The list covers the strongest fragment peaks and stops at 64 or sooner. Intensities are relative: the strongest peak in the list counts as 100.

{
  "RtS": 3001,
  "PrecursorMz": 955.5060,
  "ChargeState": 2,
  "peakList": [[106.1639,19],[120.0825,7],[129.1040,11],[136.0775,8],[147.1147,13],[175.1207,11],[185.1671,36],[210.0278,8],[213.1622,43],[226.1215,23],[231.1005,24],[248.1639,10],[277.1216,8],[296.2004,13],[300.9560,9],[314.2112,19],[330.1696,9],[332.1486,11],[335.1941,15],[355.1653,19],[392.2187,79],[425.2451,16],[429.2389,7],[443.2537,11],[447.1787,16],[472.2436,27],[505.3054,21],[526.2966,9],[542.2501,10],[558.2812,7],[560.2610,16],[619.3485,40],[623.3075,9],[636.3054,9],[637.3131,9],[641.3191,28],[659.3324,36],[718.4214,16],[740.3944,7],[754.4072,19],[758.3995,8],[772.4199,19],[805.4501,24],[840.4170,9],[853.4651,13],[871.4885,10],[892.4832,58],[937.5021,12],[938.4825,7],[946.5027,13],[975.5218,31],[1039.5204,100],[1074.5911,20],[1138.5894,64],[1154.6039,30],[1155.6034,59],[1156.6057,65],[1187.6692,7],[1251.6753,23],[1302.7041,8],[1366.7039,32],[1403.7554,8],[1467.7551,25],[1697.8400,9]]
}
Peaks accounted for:
1039.5204  y10
392.2187  y4
1138.5894  y11
892.4832  y9
213.1622  b2
619.3485  y6
185.1671  a2
659.3324  b6
1366.7039  y13
975.5218  y10-CH4SO
641.3191  b6-H2O
1467.7551  y14
805.4501  y8
231.1005  int. TE
1251.6753  y12
505.3054  y5
1074.5911  y11-CH4SO
314.2112  b3
754.4072  b7-H2O
772.4199  b7
425.2451  b4-H2O
718.4214  y7
447.1787  int. TETD
335.1941  y3
147.1147  y1
296.2004  b3-H2O
946.5027  parent-H2O^2
332.1486  int. TET
129.1040  y1-H2O
443.2537  b4
248.1639  y2
871.4885  b8
1697.8400  y16
526.2966  b5-H2O
840.4170  y16-H2O^2
330.1696  int. TDL
1302.7041  y13-CH4SO
1403.7554  y14-CH4SO
1187.6692  y12-CH4SO
429.2389  int. TDLV
Sequence: VLTETDLVM[+15.9949]SSVNIGSTK
Chance of being right: 99%
Chemical formula: C80H140N20O31S
Backbone bonds with an ion: 16 of 17
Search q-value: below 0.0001
Precursor neutral mass: 1908.997 Da

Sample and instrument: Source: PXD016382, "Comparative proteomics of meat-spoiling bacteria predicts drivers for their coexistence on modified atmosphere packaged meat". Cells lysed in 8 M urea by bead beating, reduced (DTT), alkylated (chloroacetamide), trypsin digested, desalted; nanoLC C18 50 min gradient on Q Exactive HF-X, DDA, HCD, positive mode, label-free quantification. Sample conditions: material: bacterial cells; medium: meat simulation medium; time: exponential growth phase. The protease used was trypsin. Data were collected with HCD fragmentation on Q Exactive HF-X.